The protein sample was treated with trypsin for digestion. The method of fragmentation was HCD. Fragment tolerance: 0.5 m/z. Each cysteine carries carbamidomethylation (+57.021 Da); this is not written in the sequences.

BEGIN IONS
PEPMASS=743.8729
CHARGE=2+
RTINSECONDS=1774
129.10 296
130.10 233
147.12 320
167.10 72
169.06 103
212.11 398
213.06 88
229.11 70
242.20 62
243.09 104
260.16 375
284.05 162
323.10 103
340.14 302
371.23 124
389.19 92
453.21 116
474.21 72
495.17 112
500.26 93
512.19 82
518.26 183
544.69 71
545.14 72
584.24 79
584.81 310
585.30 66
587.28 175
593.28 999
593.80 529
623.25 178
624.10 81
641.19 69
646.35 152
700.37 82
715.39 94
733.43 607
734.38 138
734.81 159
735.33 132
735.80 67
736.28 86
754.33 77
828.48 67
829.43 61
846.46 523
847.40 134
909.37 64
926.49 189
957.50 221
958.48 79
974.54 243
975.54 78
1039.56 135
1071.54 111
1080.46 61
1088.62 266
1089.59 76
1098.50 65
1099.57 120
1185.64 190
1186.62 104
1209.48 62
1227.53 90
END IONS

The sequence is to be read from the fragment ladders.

The 2+ precursor at m/z 743.8729 corresponds to a neutral mass of 1485.731 Da.

For the y series, read from the C-terminus and start from water plus a proton (19.018):
y1 147.12: +128.10 = K/Q
y2 260.16: +113.04 = L/I
y3 389.19: +129.03 = E
y4 518.26: +129.07 = E
y5 646.35: +128.09 = K/Q
y6 733.43: +87.08 = S
y7 846.46: +113.03 = L/I
y8 974.54: +128.08 = K/Q
y9 1088.62: +114.08 = N
y10 1185.64: +97.02 = P
What is left from the last y ion to MH+: 301.10 = a gap that fits D + W (order open)

From a start of one proton (1.007), the b ions read from the N-terminal end:
b? 641.19: +640.18 = an unresolved gap
b? 754.33: +113.14 = L/I
b? 1098.50: +344.17 = an unresolved gap
b? 1227.53: +129.03 = E
The whole peptide (MH+ - H2O) lies 241.20 above the last b ion, matching a gap that fits K/Q + L/I (order open)

Putting the steps together: <gap 301.10>PN(K/Q)LS(K/Q)EEL(K/Q). This is not a full sequence. Each L may be isoleucine.

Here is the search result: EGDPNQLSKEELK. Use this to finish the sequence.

EGD weighs 301.091, for the gap of 301.10.
Whole peptide: calculated 1485.731 Da, measured 1485.731.

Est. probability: 0.99
Fragment assignments: {"147.12": "y1", "260.16": "y2", "389.19": "y3", "518.26": "y4", "646.35": "y5", "733.43": "y6", "846.46": "y7", "974.54": "y8", "1088.62": "y9", "544.69": "y9^2", "1185.64": "y10", "593.28": "y10^2", "641.19": "b6", "754.33": "b7", "1098.50": "b10", "1227.53": "b11", "129.10": "y1-H2O", "242.20": "y2-H2O", "243.09": "y2-NH3", "500.26": "y4-H2O", "715.39": "y6-H2O", "828.48": "y7-H2O", "957.50": "y8-NH3", "1071.54": "y9-NH3", "169.06": "b2-H2O", "284.05": "b3-H2O", "495.17": "b5-H2O", "623.25": "b6-H2O", "1080.46": "b10-H2O", "1209.48": "b11-H2O", "371.23": "y3-H2O or a4", "734.81": "p-H2O^2", "624.10": "b6-H2O iso1", "734.38": "y6 iso1", "847.40": "y7 iso1", "958.48": "y8-NH3 iso1", "975.54": "y8 iso1", "1089.59": "y9 iso1", "1186.62": "y10 iso1"}